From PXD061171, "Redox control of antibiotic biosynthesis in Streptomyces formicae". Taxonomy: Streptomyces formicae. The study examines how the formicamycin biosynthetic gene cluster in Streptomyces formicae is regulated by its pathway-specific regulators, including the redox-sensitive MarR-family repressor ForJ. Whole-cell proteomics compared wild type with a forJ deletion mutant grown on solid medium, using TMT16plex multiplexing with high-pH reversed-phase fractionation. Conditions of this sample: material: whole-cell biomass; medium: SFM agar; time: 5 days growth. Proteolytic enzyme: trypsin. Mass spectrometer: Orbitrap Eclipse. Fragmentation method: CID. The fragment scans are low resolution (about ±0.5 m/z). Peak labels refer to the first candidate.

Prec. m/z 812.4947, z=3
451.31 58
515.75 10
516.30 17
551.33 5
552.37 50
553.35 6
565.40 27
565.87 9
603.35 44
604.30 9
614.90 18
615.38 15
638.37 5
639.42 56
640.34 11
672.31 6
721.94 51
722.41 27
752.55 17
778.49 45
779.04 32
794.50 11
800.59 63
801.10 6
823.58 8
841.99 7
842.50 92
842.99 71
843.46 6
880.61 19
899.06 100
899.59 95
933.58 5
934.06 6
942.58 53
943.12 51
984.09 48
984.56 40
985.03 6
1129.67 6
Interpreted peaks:
451.31 → y1 +K[+304.2071]
552.37 → y2 +T
639.42 → y3 +S
752.55 → y4 +L
823.58 → y5 +A
880.61 → y6 +G
515.75 → b7²⁺
1129.67 → b8 +V
565.40 → b8²⁺
614.90 → b9²⁺ +V
672.31 → b10²⁺ +D
721.94 → b11²⁺ +V
778.49 → b12²⁺ +I
842.50 → b14²⁺ +GA
899.06 → b15²⁺ +L
942.58 → b16²⁺ +S
933.58 → b16-H2O²⁺
984.09 → b17-H2O²⁺
553.35 → y2 isotope
640.34 → y3 isotope
Sequence: [+304.2071]-SQVNIIAVVDVIGALSTK[+304.2071]
P(correct): 90%
Modified residues: a TMTpro tag on the N-terminus and a TMTpro tag on K18; Elemental formula: C97[13C]14H193N23[15N]4O32; Monoisotopic mass: 2434.4656 Da; Precursor mass error: -1.4 ppm; Intensity explained: 57%; Bond coverage: 11 of 17; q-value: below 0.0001; Organism: Streptomyces formicae; Observed mass: 2434.462 Da; Order taken from the database: S1-A7